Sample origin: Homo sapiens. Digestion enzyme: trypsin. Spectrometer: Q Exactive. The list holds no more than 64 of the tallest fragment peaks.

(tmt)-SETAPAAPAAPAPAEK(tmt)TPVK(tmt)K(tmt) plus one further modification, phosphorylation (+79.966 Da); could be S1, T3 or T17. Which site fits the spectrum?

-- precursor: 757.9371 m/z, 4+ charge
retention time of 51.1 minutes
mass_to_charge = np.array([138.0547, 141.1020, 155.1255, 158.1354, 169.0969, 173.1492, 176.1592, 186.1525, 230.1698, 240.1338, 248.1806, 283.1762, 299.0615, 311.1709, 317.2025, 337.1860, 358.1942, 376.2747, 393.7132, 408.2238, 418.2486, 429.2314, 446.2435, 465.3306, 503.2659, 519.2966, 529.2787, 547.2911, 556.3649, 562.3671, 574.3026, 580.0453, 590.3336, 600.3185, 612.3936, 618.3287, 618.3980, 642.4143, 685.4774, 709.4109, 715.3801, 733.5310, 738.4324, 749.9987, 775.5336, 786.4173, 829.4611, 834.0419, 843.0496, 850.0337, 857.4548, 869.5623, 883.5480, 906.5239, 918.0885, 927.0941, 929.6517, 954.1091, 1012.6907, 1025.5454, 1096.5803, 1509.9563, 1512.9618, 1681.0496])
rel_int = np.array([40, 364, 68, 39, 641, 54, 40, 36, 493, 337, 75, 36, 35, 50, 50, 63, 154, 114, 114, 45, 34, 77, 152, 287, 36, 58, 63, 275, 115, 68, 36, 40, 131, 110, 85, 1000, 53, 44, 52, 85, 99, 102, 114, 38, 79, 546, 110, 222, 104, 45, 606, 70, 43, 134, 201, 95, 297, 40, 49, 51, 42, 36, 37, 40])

Assigned site T17: (tmt)-SETAPAAPAAPAPAEK(tmt)T(ph)PVK(tmt)K(tmt). What is seen for b4 at 618.3287, b6 at 786.4173 and b7 at 857.4548 fits T17 and does not fit T3. For b4 at 618.3287, b6 at 786.4173 and b7 at 857.4548, T17 gives a match and placement on S1 gives none.

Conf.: 99%
Peak labels: 141.1020: int AP-CO; 169.0969: int AP; 230.1698: intact tag; 240.1338: int APA; 311.1709: int APAA; 317.2025: b1; 337.1860: int PAAP; 376.2747: y1; 408.2238: int PAAPA; 418.2486: a2; 446.2435: b2; 465.3306: y4++; 519.2966: a3; 529.2787: b3-H2O; 547.2911: b3; 590.3336: a4; 600.3185: b4-H2O; 618.3287: b4; 685.4774: y6-H3PO4++; 715.3801: b5; 733.5310: y2; 749.9987: y7-H3PO4++; 786.4173: b6; 829.4611: a7; 834.0419: y9-H3PO4++; 857.4548: b7; 869.5623: y10-H3PO4++; 918.0885: y11-H3PO4++; 929.6517: y4; 1012.6907: y5-H3PO4; 1025.5454: b9; 1096.5803: b10